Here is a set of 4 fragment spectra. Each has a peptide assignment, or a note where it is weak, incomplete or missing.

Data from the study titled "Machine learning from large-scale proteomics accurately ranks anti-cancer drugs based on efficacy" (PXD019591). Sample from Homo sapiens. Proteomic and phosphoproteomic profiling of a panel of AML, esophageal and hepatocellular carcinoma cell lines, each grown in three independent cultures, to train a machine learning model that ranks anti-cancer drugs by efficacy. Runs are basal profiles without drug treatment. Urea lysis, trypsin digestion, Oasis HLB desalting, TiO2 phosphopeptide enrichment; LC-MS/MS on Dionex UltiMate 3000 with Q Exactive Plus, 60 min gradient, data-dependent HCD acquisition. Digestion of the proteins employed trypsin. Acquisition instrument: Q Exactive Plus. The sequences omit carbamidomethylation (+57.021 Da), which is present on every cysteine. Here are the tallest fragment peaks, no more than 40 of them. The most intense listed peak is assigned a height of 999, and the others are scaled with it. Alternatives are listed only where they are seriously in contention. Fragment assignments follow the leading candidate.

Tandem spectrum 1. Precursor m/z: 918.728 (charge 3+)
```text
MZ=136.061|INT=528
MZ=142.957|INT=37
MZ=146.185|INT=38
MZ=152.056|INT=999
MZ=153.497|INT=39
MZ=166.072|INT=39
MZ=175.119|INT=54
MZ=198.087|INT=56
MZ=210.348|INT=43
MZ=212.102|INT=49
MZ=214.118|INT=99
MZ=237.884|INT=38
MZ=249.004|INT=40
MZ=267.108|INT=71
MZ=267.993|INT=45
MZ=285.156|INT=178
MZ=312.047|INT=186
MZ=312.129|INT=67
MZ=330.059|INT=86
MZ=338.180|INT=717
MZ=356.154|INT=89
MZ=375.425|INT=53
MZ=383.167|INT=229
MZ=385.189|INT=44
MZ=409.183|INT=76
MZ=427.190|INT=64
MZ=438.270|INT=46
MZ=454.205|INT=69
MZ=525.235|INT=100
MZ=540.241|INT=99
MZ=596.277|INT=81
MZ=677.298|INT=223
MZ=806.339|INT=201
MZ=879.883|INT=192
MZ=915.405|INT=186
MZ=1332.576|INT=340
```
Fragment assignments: 175.119 -> y1 +R; 338.180 -> y2 +Y; 540.241 -> y4 +SD; 677.298 -> y5 +H; 806.339 -> y6 +E; 1332.576 -> y11; 879.883 -> y17-H3PO4 2+; 915.405 -> y18-H3PO4 2+; 312.129 -> b5-H2O; 383.167 -> b6-H2O; 454.205 -> b7-H2O; 525.235 -> b8-H2O; 596.277 -> b9-H2O; 214.118 -> int(AAA); 267.108 -> int(EH); 285.156 -> int(AAAA)
Leading candidate: GGGSAAAAAAAAASGGGVS[Phospho]PDNSIEHSDYR
Assignment confidence: 0.75
Other possibilities: GGGSAAAAAAAAAS[Phospho]GGGVSPDNSIEHSDYR (confidence 0.15)
The fragments leave the site open.
Taxon: Homo sapiens

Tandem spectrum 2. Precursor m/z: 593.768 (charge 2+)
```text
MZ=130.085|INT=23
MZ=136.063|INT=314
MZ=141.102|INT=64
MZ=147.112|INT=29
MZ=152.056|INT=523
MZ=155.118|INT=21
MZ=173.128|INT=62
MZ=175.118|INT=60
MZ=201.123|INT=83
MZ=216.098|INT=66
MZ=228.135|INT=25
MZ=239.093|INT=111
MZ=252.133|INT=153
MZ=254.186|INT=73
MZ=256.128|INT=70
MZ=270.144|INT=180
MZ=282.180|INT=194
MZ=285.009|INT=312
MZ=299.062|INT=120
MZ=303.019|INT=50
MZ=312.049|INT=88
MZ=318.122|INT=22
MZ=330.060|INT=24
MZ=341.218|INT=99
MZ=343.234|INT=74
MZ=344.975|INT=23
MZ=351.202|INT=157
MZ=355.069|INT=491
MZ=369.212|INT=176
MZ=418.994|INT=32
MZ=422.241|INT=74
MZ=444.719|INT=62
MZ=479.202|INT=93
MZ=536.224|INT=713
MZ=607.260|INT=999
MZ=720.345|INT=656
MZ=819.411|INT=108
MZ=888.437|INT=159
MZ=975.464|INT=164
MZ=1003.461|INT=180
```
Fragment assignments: 175.118 -> y1 +R; 479.202 -> y4 +GSC; 536.224 -> y5 +G; 607.260 -> y6 +A; 720.345 -> y7 +L; 819.411 -> y8 +V; 201.123 -> b2 +IS; 318.122 -> y2-NH3; 888.437 -> y9-H3PO4; 444.719 -> y9-H3PO4 2+; 975.464 -> y10-H3PO4; 270.144 -> b3-H3PO4; 369.212 -> b4-H3PO4; 173.128 -> a2; 341.218 -> int(VLAG)
Leading candidate: ISS[Phospho]VLAGGSCR
Assignment confidence: 0.99

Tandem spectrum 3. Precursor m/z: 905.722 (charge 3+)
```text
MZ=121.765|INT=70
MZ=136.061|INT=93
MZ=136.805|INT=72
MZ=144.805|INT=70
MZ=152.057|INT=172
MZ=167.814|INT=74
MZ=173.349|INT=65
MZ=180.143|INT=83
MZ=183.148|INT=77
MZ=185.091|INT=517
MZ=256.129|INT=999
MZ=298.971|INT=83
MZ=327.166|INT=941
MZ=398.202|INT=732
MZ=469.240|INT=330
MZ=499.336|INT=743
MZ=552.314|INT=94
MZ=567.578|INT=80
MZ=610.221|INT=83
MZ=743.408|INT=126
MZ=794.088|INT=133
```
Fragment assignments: 499.336 -> y4; 743.408 -> y6 +ED; 185.091 -> b2 +[Acetyl]-AA; 256.129 -> b3 +A; 327.166 -> b4 +A; 398.202 -> b5 +A; 469.240 -> b6 +A
Leading candidate: [Acetyl]-AAAAAAAGDSDSWDADAFS[Phospho]VEDPVRK
Assignment confidence: 0.50
Other possibilities: [Acetyl]-AAAAAAAGDS[Phospho]DSWDADAFSVEDPVRK (confidence 0.20); [Acetyl]-AAAAAAAGDSDS[Phospho]WDADAFSVEDPVRK (confidence 0.20)
The fragments leave the site open.
Taxon: Homo sapiens

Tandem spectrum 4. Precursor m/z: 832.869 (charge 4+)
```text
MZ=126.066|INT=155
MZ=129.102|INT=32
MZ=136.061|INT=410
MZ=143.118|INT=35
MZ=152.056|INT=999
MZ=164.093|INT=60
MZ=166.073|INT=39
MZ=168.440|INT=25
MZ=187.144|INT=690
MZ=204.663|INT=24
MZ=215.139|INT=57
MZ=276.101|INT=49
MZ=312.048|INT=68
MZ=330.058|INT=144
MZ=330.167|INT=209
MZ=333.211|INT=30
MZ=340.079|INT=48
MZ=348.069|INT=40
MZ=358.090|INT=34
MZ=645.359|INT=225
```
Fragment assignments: 333.211 -> y3 +SVK; 645.359 -> y6 +PQS; 215.139 -> b2 +TI; 330.167 -> b3 +D; 129.102 -> y1-H2O; 187.144 -> a2
Leading candidate: TIDLGAAAHYTGDKAS[Phospho]PDQNASTHT[Phospho]PQSSVK
Assignment confidence: 0.20
Other possibilities: TIDLGAAAHYTGDKAS[Phospho]PDQNAS[Phospho]THTPQSSVK (confidence 0.10); TIDLGAAAHYTGDKAS[Phospho]PDQNAST[Phospho]HTPQSSVK (confidence 0.05)
The fragments leave the site open.